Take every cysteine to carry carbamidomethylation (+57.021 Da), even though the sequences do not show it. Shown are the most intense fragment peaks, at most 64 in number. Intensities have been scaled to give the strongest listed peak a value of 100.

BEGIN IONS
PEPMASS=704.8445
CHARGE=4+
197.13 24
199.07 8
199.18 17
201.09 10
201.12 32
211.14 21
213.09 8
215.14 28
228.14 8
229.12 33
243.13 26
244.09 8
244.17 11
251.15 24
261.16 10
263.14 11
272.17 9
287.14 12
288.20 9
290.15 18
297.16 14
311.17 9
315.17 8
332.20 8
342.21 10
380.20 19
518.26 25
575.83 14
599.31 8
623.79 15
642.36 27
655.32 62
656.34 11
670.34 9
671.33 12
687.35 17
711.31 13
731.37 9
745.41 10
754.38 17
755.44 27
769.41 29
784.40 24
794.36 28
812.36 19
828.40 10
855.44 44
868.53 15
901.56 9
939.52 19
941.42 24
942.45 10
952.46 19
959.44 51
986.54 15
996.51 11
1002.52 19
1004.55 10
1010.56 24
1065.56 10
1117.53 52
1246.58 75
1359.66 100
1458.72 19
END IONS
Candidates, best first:
1. IHEMAETFLANTVIEDFTVHVEDR - confident
Modifications: none | Chemical formula: C124H190N32O41S | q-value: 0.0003 | Source protein: Phosphoribosylformylglycinamidine synthase subunit PurS (purS, A0ABY3Z3E5) | Location: 59-82 | Neutral mass: 2815.349 Da
Annotated peaks: 201.09 int(AE), 201.12 int(TV), 215.14 int(IE-CO), 229.12 int(VE), 243.13 int(IE), 251.15 b2, 261.16 int(FL), 287.14 int(ANT), 290.15 y2, 297.16 int(NTV-H2O), 315.17 int(NTV), 332.20 int(FLA), 342.21 int(VIE), 380.20 b3, 518.26 y4, 623.79 y10++, 655.32 y5, 671.33 y11-H2O++, 711.31 b6, 754.38 y6, 794.36 b7-H2O, 812.36 b7, 828.40 y14-H2O++, 855.44 y7, 941.42 b8-H2O, 959.44 b8, 1002.52 y8, 1117.53 y9, 1246.58 y10, 1359.66 y11, 1458.72 y12

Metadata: Derived from Streptomyces rimosus subsp. rimosus. Enzymatic digestion was performed using trypsin. The mass spectrometer was Q Exactive HF. Note that fragments of known charge are reported as if singly charged.